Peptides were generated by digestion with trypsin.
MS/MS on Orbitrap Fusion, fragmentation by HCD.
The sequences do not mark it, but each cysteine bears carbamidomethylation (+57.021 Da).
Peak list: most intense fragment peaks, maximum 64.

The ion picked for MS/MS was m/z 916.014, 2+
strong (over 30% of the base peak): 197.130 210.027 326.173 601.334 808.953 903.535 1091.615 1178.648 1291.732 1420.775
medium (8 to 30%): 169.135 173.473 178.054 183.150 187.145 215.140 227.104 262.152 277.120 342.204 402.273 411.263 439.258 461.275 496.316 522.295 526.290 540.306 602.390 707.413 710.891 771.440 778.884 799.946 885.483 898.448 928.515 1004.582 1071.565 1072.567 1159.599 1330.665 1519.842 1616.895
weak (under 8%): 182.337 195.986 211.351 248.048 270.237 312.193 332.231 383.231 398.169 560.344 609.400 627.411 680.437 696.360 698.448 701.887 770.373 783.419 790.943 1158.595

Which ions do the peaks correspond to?
  332.231 y3
  461.275 y4
  560.344 y5
  707.413 y6
  903.535 y8
  1004.582 y9
  1091.615 y10
  1178.648 y11
  1291.732 y12
  1420.775 y13
  710.891 y13^2
  1519.842 y14
  1616.895 y15
  808.953 y15^2
  215.140 b2
  312.193 b3
  411.263 b4
  540.306 b5
  701.887 y13-H2O^2
  799.946 y15-H2O^2
  197.130 b2-H2O
  522.295 b5-H2O
  187.145 a2
  326.173 internal PVE
  342.204 internal VEI
  439.258 internal LPVE
  526.290 internal PVEIS

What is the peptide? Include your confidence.
1. TLPVEISSTPVFVEGKK | 99%

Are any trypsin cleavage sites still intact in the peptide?
Yes, 1: after K16.

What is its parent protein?
Asl1-like glycosyl hydrolase catalytic domain-containing protein (KsCSTR_38890, Q1PUP1, Kuenenia stuttgartiensis), residues 527 to 543 (shared; other genes: 1).